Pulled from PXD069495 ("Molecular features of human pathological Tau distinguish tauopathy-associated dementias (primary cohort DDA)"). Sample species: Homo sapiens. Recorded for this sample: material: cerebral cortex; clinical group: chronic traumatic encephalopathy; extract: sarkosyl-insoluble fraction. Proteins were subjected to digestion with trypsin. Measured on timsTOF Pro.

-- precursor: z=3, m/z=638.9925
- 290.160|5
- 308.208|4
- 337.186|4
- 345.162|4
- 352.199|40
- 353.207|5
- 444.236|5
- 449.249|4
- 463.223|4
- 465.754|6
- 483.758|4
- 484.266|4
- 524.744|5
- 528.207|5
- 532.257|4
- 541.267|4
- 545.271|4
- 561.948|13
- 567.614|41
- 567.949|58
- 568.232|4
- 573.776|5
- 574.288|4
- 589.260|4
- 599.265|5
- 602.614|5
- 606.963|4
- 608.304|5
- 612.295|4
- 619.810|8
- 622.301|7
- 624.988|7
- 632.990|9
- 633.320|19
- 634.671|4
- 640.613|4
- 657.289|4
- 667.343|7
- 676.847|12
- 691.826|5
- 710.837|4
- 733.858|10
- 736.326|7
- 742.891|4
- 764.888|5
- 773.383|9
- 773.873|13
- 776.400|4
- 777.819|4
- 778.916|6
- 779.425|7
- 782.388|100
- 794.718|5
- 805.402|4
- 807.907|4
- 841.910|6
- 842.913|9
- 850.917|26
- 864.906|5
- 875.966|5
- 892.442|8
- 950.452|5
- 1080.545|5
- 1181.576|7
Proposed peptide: TLHPDLGTDKDKEQW(+3.99)K
ID confidence: high
Modified residues: oxidation to kynurenine on W15; Calculated monoisotopic mass: 1913.9483 Da; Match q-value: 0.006; Order not fixed by the main ion series: T1-L2, D5-L6, K10-Q14, W15-K16
What each peak is: 337.186 is y2 +W(+3.99)K | 1080.545 is y8 | 1181.576 is y9 +T | 619.810 is y10(2+) +G | 733.858 is y12(2+) +DL | 782.388 is y13(2+) +P | 850.917 is y14(2+) +H | 567.614 is y14(3+) | 352.199 is b3 +TLH | 449.249 is b4 +P | 950.452 is b9 | 532.257 is y8-17(2+) | 667.343 is y11-18(2+) | 773.383 is y13-18(2+) | 773.873 is y13-17(2+) | 841.910 is y14-18(2+) | 632.990 is parent-18(3+) | 633.320 is parent-17(3+) | 599.265 is int(PDLGTD) | 567.949 is y14(3+) M+1